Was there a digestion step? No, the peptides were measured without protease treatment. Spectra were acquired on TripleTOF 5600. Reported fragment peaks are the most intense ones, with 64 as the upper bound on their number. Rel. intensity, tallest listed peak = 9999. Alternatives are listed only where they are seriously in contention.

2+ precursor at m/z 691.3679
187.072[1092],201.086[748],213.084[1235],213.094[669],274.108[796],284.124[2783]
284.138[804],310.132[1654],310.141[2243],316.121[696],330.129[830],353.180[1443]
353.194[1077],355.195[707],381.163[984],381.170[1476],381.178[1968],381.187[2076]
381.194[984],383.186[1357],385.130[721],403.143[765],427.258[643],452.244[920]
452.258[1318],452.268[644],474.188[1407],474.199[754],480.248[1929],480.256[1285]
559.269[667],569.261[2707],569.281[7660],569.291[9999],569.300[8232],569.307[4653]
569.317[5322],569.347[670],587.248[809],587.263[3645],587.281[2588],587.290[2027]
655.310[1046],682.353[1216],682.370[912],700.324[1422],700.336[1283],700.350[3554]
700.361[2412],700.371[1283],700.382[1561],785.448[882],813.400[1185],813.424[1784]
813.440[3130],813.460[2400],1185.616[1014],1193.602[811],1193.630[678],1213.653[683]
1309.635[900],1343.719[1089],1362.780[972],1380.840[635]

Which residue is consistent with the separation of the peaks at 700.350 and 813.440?
The gap comes to 113.090. The residue that fits is leucine or isoleucine (L/I), residue mass 113.084.

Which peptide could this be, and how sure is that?
SGEEALIIPPDAVA (0.99)

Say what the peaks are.
569.291 y6 | 587.263 b6 | 700.350 b7 | 813.440 b8 | 284.124 int. PDA | 569.261 b6-H2O | 310.141 int. PPD | 381.178 int. PPDA | 480.248 int. PPDAV | 474.188 b5 | 383.186 int. PDAV | 682.353 precursor-H2O++ | 682.370 y7 | 785.448 a8 | 330.129 int. EEA | 1193.602 b12 | 274.108 b3 | 403.143 b4 | 385.130 b4-H2O | 559.269 a6 | 427.258 int. EALI

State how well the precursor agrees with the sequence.
From the calculated m/z, 691.3641, an error of +5.5 ppm follows.

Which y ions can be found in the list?
y6 and y7.

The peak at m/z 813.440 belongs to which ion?
m/z 813.440, ion b8, the first 8 residues (SGEEALII), charge 1+.